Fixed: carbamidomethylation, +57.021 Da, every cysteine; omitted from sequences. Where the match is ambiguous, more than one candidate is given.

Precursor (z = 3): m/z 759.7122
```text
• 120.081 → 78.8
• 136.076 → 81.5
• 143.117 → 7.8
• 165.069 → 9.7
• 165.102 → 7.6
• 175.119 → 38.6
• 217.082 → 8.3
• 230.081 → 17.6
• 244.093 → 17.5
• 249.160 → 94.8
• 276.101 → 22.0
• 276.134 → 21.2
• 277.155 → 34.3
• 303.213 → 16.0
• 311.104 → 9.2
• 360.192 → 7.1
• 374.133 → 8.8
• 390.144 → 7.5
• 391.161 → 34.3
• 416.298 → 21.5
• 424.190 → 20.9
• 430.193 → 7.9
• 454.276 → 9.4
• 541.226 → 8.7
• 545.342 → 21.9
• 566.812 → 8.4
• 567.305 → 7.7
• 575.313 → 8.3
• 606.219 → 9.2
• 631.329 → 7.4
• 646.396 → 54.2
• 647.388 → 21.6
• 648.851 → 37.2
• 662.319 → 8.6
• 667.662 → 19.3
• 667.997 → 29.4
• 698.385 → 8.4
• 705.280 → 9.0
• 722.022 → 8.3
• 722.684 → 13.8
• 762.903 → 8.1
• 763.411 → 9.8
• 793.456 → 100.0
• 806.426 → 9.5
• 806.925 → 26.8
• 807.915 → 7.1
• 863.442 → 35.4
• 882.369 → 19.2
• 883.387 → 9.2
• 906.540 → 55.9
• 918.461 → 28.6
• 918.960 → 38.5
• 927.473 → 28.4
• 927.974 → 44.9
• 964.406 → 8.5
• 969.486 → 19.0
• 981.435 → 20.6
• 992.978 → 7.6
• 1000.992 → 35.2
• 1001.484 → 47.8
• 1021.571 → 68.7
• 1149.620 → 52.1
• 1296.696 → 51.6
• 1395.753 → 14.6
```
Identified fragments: 793.46 (y6), 249.16 (a2), 136.08 (immonium Y), 120.08 (immonium F), 1021.57 (y8), 906.54 (y7), 1149.62 (y9), 1296.70 (y10), 927.97 (y15++ iso1), 175.12 (y1), 918.96 (y15-NH3++), 648.85 (y10++), 863.44 (y14++), 1000.99 (y16++), 277.16 (b2), 391.16 (internal-FQD), 668.00 (y16+++ iso1), 918.46 (y15-H2O++), 927.47 (y15++), 276.10 (internal-M[Oxidation]Q), 545.34 (y4), 416.30 (y3), 276.13 (internal-FQ), 424.19 (b3), 981.44 (b8), 667.66 (y16+++), 882.37 (b7), 244.09 (internal-QD), 303.21 (y2), 1395.75 (y11), 763.41 (y12++ iso1), 806.43 (y13++), 311.10 (internal-YM[Oxidation]), 964.41 (b8-NH3), 698.39 (y11++), 217.08 (internal-SE), 575.31 (y9++), 722.02 (y17+++), 762.90 (y12++), 430.19 (internal-NSEV), 390.14 (internal-M[Oxidation]QN), 360.19 (b3-CH4SO)
Plausible peptides:
1. LYM[Oxidation]QNSEVFQDLFTELKR [99%]
Elemental formula: C102H157N25O32S
Mass error: +0.0 ppm
Matched intensity: 80%
Source protein: Glypican-6 (GPC6, Q9Y625)
Residues: 131-148
Observed mass: 2276.115 Da
Order not fixed by the main ion series: F13-T14

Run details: Sample from Homo sapiens. Fragmentation technique: HCD.